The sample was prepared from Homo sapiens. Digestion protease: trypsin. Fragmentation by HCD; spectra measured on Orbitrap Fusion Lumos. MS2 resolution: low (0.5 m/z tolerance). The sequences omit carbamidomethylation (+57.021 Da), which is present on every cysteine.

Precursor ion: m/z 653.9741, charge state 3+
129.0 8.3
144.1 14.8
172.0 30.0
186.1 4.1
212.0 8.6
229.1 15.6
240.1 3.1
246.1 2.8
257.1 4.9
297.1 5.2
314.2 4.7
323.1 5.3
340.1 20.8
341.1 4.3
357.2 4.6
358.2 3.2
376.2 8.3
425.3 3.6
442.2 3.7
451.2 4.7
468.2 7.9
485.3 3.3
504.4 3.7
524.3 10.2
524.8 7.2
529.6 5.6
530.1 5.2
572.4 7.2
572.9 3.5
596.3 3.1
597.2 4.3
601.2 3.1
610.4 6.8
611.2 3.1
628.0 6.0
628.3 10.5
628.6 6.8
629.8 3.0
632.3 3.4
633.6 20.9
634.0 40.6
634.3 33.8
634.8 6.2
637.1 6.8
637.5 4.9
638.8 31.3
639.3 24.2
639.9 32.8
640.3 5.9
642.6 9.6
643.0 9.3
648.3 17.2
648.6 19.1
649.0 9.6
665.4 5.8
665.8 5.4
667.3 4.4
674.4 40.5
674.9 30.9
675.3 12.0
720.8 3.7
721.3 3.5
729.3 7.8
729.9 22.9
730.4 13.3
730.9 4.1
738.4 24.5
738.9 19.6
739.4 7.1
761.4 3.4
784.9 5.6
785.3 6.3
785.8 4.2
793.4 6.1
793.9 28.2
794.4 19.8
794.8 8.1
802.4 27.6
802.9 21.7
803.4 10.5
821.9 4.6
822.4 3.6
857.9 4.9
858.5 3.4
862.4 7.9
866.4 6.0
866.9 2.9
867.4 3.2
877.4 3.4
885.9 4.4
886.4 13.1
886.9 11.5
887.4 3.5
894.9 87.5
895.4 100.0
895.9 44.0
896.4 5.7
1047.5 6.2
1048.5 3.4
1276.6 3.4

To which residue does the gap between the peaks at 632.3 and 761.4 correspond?
A residue mass of 129.0, that of glutamate (E), matches the observed gap of 129.1.

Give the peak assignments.
895.4: y18++; 674.4: y14++; 638.8: y13++; 172.0: b1; 793.9: y16-NH3++ or y16-H2O++; 802.4: y16++; 738.4: y15++; 340.1: b3-NH3; 648.3: parent-H2O+++; 229.1: b2; 144.1: a1; 886.4: y18-NH3++ or y18-H2O++; 524.3: y10++; 212.0: b2-NH3; 129.0: y1-H2O; 376.2: y4; 468.2: b4-NH3; 862.4: y8; 610.4: y12++; 1047.5: y10; 866.4: y17++; 357.2: b3; 667.3: b6-NH3; 504.4: y5; 1276.6: y13; 632.3: y6; 761.4: y7; 1048.5: y10 isotope; 485.3: b4; 596.3: b5-NH3

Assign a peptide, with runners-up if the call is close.
[Carbamyl]-QGQQQAGGDGKTEQKGGDK
Reliability: 85%
Lower-ranked matches: none

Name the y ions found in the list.
y4, y5, y6, y7, y8, y10, y12, y13, y14, y15, y16, y17 and y18.

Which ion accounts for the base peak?
The signal at m/z 895.4 is annotated y18++: the last 18 residues (GQQQAGGDGKTEQKGGDK), charge 2+.

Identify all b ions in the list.
b1, b2, b3 and b4.

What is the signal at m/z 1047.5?
m/z: 1047.5 | Ion: y10 | Description: the last 10 residues (GKTEQKGGDK), charge 1+